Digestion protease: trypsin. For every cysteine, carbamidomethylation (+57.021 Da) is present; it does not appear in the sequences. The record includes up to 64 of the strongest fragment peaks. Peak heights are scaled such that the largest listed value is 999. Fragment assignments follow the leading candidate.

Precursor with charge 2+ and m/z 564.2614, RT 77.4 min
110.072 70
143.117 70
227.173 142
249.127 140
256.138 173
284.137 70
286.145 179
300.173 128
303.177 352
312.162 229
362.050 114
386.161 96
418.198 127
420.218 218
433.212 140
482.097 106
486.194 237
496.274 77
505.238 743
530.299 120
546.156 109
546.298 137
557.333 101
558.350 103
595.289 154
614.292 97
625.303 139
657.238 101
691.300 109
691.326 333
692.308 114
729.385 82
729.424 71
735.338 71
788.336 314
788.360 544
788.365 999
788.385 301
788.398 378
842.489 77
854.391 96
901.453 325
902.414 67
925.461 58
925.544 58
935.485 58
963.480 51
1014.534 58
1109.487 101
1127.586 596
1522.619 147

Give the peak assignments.
303.177 y2+ | 418.198 y3+ | 505.238 y4+ | 691.326 y5+ | 788.365 y6+ | 901.453 y7+ | 692.308 b6-H2O+ | 486.194 internal PWSD

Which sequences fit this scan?
(-17.03)-QDIPWSDQR [0.99]

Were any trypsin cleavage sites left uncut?
It has none.

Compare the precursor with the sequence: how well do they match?
The error is +3.5 ppm, given a calculated m/z of 564.2594.